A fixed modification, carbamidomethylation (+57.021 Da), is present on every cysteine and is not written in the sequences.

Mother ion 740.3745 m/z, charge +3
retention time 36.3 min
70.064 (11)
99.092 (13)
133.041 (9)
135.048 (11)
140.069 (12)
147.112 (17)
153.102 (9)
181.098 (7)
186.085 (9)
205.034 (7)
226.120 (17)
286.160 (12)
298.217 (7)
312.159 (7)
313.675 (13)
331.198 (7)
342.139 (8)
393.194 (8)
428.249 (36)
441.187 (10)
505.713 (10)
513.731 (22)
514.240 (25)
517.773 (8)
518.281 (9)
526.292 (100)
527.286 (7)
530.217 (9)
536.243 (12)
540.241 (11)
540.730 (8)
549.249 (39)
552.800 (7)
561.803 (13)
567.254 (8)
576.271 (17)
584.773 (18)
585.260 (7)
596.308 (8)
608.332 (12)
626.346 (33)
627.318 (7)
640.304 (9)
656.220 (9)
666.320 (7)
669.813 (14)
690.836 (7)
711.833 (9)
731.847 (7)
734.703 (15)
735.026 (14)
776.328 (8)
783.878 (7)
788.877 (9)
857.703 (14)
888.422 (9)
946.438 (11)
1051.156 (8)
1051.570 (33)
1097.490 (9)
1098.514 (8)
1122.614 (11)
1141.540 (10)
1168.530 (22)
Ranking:
1. ERPEQGTNGGAAPQSLPTPPSK, probability 90%
Chemical formula: C93H151N29O34
Precursor error: +1.7 ppm
Intensity explained: 54%
Cleavages seen: 8 of 21
From protein: Uncharacterized protein (HFX_6074, I3RAE1)
Protein's organism: Haloferax mediterranei
Measured neutral mass: 2218.102 Da
Annotation: 70.064 Imm-P | 147.112 y1 | 186.085 internal QG | 313.675 y6++ | 331.198 y3 | 428.249 y4 | 513.731 b10++ | 517.773 y10-NH3++ | 526.292 y10++ | 540.241 b11-H2O++ | 540.730 b11-NH3++ | 549.249 b11++ | 552.800 y11-H2O++ | 561.803 y11++ | 584.773 b12++ | 608.332 y6-H2O | 626.346 y6 | 640.304 b5 | 734.703 prec-NH3+++ | 788.877 b16-NH3++ | 1051.570 y10 | 1097.490 b11 | 1122.614 y11 | 1168.530 b12

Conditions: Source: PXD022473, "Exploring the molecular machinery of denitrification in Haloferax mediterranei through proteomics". Species: Haloferax mediterranei ATCC 33500. Sample conditions: strain: R-4 (ATCC 33500); material: membrane fraction (detergent micelles); genotype: wild type; treatment: anaerobic with 50 mM nitrate (denitrifying); time: 6 days anaerobic incubation; medium: 20% salt water with 0.5% yeast extract; extract: Triton X-100 solubilised membrane proteins; method: reversed-phase peptide LC, positive ESI QTOF, Auto MS/MS. Protein digestion was performed with trypsin. Method used for fragmentation: CID.